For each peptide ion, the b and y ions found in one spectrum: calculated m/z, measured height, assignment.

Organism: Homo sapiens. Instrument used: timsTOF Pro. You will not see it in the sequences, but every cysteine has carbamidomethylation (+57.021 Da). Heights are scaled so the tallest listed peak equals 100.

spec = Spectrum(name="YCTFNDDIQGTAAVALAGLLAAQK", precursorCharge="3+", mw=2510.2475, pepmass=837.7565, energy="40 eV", ms2=[(346.21, 35, "y3"), (417.25, 47, "y4"), (425.15, 33, "b3"), (442.78, 36, "y9^2+"), (530.33, 42, "y5"), (572.22, 29, "b4"), (643.41, 51, "y6"), (700.44, 76, "y7"), (771.47, 100, "y8"), (801.29, 23, "b6"), (884.56, 42, "y9"), (916.31, 22, "b7"), (955.59, 57, "y10"), (1029.40, 19, "b8"), (1054.66, 45, "y11"), (1125.70, 23, "y12"), (1157.46, 34, "b9"), (1196.74, 20, "y13"), (1214.48, 15, "b10"), (1354.81, 14, "y15"), (1457.60, 27, "b13"), (1627.71, 11, "b15")])

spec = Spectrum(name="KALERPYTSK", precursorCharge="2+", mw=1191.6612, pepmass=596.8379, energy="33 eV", ms2=[(595.31, 46, "y5"), (598.37, 100, "b5"), (751.41, 75, "y6"), (880.45, 41, "y7"), (959.53, 8, "b8"), (993.54, 66, "y8"), (1046.56, 47, "b9"), (1064.57, 26, "y9")])

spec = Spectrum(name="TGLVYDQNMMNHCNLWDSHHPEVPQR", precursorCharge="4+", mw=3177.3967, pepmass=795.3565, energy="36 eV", ms2=[(272.16, 72, "b3"), (400.23, 98, "y3"), (499.30, 78, "y4"), (543.78, 100, "y9^2+"), (628.34, 40, "y5"), (725.39, 52, "y6"), (807.89, 80, "y13^2+"), (999.51, 11, "y8"), (1022.46, 75, "b9"), (1078.98, 59, "y17^2+"), (1201.52, 7, "y19^2+")])

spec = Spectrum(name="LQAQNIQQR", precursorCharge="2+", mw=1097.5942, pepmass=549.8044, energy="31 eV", ms2=[(313.19, 89, "b3"), (431.24, 66, "y3"), (544.32, 71, "y4"), (555.29, 93, "b5"), (658.36, 46, "y5"), (786.42, 19, "y6"), (857.46, 100, "y7"), (985.52, 54, "y8")])

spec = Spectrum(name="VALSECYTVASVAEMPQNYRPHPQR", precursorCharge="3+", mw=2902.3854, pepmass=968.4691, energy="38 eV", ms2=[(371.23, 55, "b4"), (500.27, 80, "b5"), (598.31, 81, "y9^2+"), (634.34, 62, "y5"), (646.83, 50, "y10^2+"), (660.30, 92, "b6"), (712.35, 54, "y11^2+"), (776.88, 62, "y12^2+"), (823.37, 63, "b7"), (905.44, 63, "y15^2+"), (940.96, 57, "y16^2+"), (1023.48, 42, "b9"), (1041.02, 100, "y18^2+"), (1094.52, 16, "b10"), (1122.55, 83, "y19^2+"), (1202.57, 81, "y20^2+"), (1267.09, 46, "y21^2+"), (1310.61, 58, "y22^2+"), (1367.15, 64, "y23^2+")])

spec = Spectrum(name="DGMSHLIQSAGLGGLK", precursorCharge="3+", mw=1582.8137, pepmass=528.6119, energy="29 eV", ms2=[(260.20, 76, "y2"), (374.24, 56, "y4"), (487.32, 64, "y5"), (528.19, 90, "b5"), (544.35, 75, "y6"), (615.38, 100, "y7"), (641.27, 35, "b6"), (702.41, 47, "y8"), (706.39, 73, "y14^2+"), (734.90, 80, "y15^2+"), (754.36, 47, "b7"), (830.47, 38, "y9"), (943.56, 22, "y10"), (1056.64, 73, "y11"), (1097.50, 36, "b11")])

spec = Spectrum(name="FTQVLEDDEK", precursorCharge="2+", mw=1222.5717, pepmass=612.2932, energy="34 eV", ms2=[(276.16, 66, "y2"), (377.18, 53, "b3"), (391.18, 50, "y3"), (506.21, 47, "y4"), (635.25, 63, "y5"), (748.34, 52, "y6"), (847.40, 100, "y7"), (975.46, 46, "y8"), (1076.51, 44, "y9")])

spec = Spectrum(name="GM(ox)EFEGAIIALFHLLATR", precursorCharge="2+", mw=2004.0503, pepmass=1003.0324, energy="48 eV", ms2=[(334.11, 70, "b3"), (347.20, 73, "y3"), (460.29, 56, "y4"), (573.37, 47, "y5"), (610.22, 57, "b5"), (710.43, 48, "y6"), (738.28, 82, "b7"), (851.36, 87, "b8"), (857.50, 34, "y7"), (964.44, 87, "b9"), (1041.62, 53, "y9"), (1154.70, 40, "y10"), (1267.79, 66, "y11"), (1338.83, 100, "y12"), (1395.85, 89, "y13")])

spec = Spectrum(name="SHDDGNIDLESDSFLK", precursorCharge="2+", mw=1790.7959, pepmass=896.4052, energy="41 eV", ms2=[(225.10, 100, "b2"), (260.20, 65, "y2"), (340.13, 94, "b3"), (455.15, 35, "b4"), (512.17, 41, "b5"), (626.22, 26, "b6"), (696.36, 67, "y6"), (739.30, 33, "b7"), (825.40, 46, "y7"), (854.33, 44, "b8"), (967.41, 63, "b9"), (1053.51, 45, "y9"), (1096.45, 45, "b10"), (1298.51, 36, "b12"), (1385.55, 31, "b13")])

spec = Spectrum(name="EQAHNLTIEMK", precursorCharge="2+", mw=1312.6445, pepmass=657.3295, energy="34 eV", ms2=[(520.28, 88, "y4"), (580.25, 74, "b5"), (621.33, 59, "y5"), (693.33, 100, "b6"), (734.41, 76, "y6"), (794.38, 91, "b7"), (848.45, 42, "y7"), (985.51, 51, "y8"), (1036.51, 100, "b9"), (1056.55, 79, "y9"), (1167.55, 52, "b10")])

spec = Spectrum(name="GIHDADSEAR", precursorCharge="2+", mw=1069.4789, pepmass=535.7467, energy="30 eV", ms2=[(246.16, 45, "y2"), (375.20, 43, "y3"), (462.23, 77, "y4"), (609.26, 100, "b6"), (648.29, 53, "y6"), (763.32, 52, "y7"), (900.38, 33, "y8")])